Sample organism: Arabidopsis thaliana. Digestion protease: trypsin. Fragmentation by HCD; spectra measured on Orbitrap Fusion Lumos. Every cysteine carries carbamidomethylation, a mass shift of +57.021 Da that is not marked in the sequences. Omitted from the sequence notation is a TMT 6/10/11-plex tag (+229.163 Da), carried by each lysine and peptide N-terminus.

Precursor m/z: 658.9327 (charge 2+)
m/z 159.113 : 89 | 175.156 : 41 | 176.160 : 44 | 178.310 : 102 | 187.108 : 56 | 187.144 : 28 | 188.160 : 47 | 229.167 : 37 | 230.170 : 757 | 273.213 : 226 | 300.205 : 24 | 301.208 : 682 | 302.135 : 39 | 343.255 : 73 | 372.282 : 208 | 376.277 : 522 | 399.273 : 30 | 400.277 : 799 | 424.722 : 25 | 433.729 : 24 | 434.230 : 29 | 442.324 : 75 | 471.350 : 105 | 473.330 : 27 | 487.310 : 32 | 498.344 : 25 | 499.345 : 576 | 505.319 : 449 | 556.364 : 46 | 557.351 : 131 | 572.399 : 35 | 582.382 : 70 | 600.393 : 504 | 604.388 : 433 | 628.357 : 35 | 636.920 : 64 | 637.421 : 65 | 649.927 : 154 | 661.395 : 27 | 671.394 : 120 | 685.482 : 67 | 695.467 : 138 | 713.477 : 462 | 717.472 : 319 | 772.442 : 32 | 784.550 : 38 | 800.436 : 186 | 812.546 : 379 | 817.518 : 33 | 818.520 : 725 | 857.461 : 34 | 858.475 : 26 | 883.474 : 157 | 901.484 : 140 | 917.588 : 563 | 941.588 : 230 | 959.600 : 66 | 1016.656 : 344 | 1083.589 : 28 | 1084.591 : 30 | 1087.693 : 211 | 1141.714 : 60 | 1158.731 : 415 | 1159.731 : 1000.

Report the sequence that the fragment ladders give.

The precursor ion (m/z 658.9327, charge 2+) has a neutral mass of 1315.851 Da.

We read the y series from the C-terminus, starting from water plus a proton (19.018):
y1 376.277: +357.259 = K(+229.16)
y2 505.319: +129.042 = E
y3 604.388: +99.069 = V
y4 717.472: +113.084 = L/I
y5 818.520: +101.048 = T
y6 917.588: +99.068 = V
y7 1016.656: +99.068 = V
Last y ion to MH+: 300.20 = A with the terminal +229.16

b series, read from the N-terminus, starting from a proton (1.007):
b1 301.208: +300.201 = A with the terminal +229.16
b2 400.277: +99.069 = V
b3 499.345: +99.068 = V
b4 600.393: +101.048 = T
b5 713.477: +113.084 = L/I
b6 812.546: +99.069 = V
b7 941.588: +129.042 = E
Whole peptide (MH+, less water) minus the last b ion: 357.26 = K(+229.16)

The matched peptide is AVVTLVEK, calculated mass 1315.848 Da. Note that the steps do not separate L from I.

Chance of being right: 99%
Marked peaks:
  376.277 y1
  505.319 y2
  604.388 y3
  717.472 y4
  818.520 y5
  917.588 y6
  1016.656 y7
  301.208 b1
  400.277 b2
  499.345 b3
  600.393 b4
  713.477 b5
  812.546 b6
  941.588 b7
  487.310 y2-18
  582.382 b4-18
  695.467 b5-18
  273.213 a1
  372.282 a2
  471.350 a3
  572.399 a4
  685.482 a5
  784.550 a6
  649.927 parent-18(2+)
  230.170 tag ion